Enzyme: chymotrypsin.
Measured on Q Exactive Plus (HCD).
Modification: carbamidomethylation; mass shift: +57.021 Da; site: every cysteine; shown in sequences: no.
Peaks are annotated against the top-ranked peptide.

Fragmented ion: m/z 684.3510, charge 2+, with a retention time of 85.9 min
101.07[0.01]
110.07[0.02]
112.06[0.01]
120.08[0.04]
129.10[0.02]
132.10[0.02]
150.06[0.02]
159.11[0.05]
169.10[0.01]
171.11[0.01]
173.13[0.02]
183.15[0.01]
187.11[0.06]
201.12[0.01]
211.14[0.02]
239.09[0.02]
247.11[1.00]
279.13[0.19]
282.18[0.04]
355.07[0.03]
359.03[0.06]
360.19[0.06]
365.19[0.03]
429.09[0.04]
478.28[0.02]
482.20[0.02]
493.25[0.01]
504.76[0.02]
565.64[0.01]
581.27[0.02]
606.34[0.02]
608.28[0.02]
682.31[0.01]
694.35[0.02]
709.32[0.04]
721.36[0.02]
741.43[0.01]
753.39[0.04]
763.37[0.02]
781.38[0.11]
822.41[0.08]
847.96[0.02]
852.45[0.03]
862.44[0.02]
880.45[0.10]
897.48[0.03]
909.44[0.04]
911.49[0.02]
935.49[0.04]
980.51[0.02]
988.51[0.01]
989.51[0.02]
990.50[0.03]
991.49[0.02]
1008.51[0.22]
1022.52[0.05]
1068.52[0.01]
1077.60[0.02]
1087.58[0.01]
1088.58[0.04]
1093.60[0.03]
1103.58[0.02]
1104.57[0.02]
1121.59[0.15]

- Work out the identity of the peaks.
  101.07: Q immonium, 110.07: H immonium, 150.06: y(1), 159.11: a(2), 169.10: b(2)-18, 173.13: internal-SL-28, 183.15: internal-LP-28, 187.11: b(2), 201.12: internal-SL, 211.14: internal-LP, 247.11: y(2), 282.18: b(3)-18, 360.19: y(3), 365.19: internal-QHV, 478.28: internal-HVQL, 482.20: internal-TDQH, 493.25: internal-QHVQ, 504.76: b(9)^2+, 753.39: a(7), 763.37: b(7)-18, 781.38: b(7), 852.45: a(8), 862.44: b(8)-18, 880.45: b(8), 980.51: a(9), 990.50: b(9)-18, 1008.51: b(9), 1068.52: y(9), 1093.60: a(10), 1103.58: b(10)-18, 1104.57: b(10)-17, 1121.59: b(10)

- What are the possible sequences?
  VSLTDQHVQLPM [99%]

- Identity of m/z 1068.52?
  m/z 1068.52 is labelled y(9), which refers to the last 9 residues (TDQHVQLPM), charge 1+.